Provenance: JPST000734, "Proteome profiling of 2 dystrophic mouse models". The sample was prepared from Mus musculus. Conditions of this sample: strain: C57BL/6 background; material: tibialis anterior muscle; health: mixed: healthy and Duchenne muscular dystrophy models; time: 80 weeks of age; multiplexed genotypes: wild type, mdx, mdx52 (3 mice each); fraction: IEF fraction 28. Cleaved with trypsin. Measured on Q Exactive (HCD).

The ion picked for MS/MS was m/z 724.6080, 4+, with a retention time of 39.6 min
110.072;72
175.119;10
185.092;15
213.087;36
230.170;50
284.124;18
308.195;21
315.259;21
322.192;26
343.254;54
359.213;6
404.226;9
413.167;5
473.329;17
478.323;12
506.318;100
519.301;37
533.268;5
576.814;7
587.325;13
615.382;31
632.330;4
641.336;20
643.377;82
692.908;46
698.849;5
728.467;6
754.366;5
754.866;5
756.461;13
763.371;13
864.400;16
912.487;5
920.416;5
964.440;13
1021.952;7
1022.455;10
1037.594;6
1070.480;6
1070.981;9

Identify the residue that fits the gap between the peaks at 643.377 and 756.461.
The spacing comes out at 113.084. That corresponds to leucine or isoleucine (L/I), residue mass 113.084.

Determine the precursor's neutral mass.
It comes to 2894.403 Da, via (m/z − 1.00728) × 4.

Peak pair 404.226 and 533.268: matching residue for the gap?
The observed gap, 129.042, agrees with the residue mass of glutamate (E), 129.043.

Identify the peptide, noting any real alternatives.
[+229.1629]-IYHLPDAESDEDEDFK[+229.1629]EQTR
Reliability: almost certain

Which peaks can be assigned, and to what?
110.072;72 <imm. H>
175.119;10 <y_1>
185.092;15 <int PD-CO>
213.087;36 <int PD>
230.170;50 <intact tag>
284.124;18 <int PDA>
308.195;21 <none>
315.259;21 <a_1>
322.192;26 <b_3++>
343.254;54 <b_1>
359.213;6 <none>
404.226;9 <y_3>
413.167;5 <int PDAE>
473.329;17 <none>
478.323;12 <a_2>
506.318;100 <b_2>
519.301;37 <y_6++>
533.268;5 <y_4>
576.814;7 <y_7++>
587.325;13 <none>
615.382;31 <a_3>
632.330;4 <y_8-H2O++>
641.336;20 <y_8++>
643.377;82 <b_3>
692.908;46 <none>
698.849;5 <y_9++>
728.467;6 <a_4>
754.366;5 <y_10-H2O++>
754.866;5 <y_10-H2O++ 13C>
756.461;13 <b_4>
763.371;13 <y_10++>
864.400;16 <y_12++>
912.487;5 <none>
920.416;5 <y_13-NH3++>
964.440;13 <y_14++>
1021.952;7 <y_15++>
1022.455;10 <y_15++ 13C>
1037.594;6 <y_6>
1070.480;6 <y_16++>
1070.981;9 <y_16++ 13C>

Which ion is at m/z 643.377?
You are looking at b_3 at m/z 643.377, which corresponds to the first 3 residues (IYH), charge 1+.

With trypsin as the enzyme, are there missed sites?
Missed after K16; count 1.